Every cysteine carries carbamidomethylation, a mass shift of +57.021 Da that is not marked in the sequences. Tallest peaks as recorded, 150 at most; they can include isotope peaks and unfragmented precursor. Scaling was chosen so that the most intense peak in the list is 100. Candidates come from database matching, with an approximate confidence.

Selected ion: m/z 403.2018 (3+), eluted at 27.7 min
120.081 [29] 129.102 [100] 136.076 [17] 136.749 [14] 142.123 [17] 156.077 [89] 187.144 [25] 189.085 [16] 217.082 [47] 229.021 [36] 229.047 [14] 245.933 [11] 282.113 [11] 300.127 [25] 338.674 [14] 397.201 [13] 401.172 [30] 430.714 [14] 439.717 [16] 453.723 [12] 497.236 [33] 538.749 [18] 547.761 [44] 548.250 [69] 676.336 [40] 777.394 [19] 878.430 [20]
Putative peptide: LTDTTKFTGSH 99%
Elemental formula: C52H82N14O19
Error: -3.7 ppm
Intensity explained: 71%
Cleavages seen: 9 of 10
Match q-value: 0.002
Protein: Tubulin polymerization-promoting protein (TPPP, O94811)
Protein positions: 166-176
Measured neutral mass: 1206.584 Da
Order not fixed by the main ion series: G9-S10
What each peak is: {"120.081": "F immonium", "156.077": "y1", "187.144": "a2", "189.085": "internal TD-CO", "217.082": "internal TD", "300.127": "y3", "338.674": "y6^2", "397.201": "prec-H2O^3", "401.172": "y4", "430.714": "y8-H2O^2", "439.717": "y8^2", "497.236": "y9^2", "538.749": "y10-H2O^2", "547.761": "y10^2", "548.250": "y5", "676.336": "y6", "777.394": "y7", "878.430": "y8"}

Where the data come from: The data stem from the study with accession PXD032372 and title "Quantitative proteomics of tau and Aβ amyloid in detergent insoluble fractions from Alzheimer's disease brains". Source species: Homo sapiens. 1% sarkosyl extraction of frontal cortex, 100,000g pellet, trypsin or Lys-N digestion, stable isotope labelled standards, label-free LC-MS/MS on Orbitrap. Conditions of this sample: material: frontal cortex; clinical group: Alzheimer's disease. Proteins were subjected to digestion with Lys-N. The fragmentation method was HCD, and the measurements were made on Orbitrap Eclipse.